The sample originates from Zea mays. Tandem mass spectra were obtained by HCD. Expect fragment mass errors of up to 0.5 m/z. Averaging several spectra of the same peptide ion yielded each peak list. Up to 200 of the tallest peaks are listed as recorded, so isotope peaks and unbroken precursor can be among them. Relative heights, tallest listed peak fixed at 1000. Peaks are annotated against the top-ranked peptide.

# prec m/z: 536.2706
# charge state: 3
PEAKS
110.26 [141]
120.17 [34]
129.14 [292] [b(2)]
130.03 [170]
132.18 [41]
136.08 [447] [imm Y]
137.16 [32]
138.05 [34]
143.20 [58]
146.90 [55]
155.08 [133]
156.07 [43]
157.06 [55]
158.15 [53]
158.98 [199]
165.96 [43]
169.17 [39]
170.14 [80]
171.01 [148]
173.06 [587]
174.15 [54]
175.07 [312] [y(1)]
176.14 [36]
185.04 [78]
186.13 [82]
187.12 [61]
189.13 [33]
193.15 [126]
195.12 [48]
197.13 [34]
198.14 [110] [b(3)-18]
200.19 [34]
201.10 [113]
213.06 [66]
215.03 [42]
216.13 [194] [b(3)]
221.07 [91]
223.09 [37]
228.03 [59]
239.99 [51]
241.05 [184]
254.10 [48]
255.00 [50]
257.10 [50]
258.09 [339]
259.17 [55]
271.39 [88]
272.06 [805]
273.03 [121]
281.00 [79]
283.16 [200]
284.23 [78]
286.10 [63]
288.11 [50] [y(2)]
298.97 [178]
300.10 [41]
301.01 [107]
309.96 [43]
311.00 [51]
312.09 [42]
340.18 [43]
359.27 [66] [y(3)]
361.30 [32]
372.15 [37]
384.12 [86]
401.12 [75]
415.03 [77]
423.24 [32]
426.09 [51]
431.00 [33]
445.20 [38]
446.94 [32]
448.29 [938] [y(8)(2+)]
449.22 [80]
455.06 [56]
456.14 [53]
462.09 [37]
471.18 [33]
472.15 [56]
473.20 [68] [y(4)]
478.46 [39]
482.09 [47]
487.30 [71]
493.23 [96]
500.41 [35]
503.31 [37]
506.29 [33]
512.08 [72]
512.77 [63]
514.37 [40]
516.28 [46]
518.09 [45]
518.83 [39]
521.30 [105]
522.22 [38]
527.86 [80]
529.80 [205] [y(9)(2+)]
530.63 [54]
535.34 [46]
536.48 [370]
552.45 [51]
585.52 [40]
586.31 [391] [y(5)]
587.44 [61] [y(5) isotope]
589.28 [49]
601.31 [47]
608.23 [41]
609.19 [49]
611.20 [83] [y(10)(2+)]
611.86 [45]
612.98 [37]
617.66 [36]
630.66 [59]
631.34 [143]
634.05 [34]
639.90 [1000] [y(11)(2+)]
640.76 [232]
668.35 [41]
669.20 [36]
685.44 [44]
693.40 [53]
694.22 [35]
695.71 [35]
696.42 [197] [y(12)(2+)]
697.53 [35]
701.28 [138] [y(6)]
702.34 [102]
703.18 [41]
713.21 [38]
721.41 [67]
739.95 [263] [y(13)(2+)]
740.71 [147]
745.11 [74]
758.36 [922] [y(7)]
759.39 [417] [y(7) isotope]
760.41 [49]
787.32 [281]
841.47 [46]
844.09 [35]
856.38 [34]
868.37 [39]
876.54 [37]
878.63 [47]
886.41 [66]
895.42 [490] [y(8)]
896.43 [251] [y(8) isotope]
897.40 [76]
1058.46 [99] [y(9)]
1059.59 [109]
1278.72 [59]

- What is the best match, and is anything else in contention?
    GASIGYYHGDLNALR (prob. 0.99)